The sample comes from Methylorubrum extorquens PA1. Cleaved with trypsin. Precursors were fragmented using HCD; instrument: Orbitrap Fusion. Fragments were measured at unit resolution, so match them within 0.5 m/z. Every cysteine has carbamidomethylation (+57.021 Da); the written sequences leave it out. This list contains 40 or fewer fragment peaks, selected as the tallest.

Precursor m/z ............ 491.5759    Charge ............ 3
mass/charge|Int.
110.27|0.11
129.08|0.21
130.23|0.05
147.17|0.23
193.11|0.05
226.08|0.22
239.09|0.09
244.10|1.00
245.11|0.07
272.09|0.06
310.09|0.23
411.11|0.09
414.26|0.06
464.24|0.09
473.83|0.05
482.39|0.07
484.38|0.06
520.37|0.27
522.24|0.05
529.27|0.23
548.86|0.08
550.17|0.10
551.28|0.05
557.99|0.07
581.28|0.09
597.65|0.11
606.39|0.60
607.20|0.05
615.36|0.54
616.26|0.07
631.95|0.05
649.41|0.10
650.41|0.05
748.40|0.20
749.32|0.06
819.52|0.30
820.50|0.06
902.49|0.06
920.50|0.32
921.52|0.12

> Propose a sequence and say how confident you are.
DGHTAVVYDRDPK (firm)

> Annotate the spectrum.
147.17 y1; 244.10 y2; 310.09 b3; 411.11 b4; 482.39 b5; 581.28 b6; 557.99 b10++; 615.36 b11++; 129.08 y1-H2O; 226.08 y2-H2O; 464.24 b5-H2O; 548.86 b10-H2O++; 606.39 b11-H2O++; 110.27 H immonium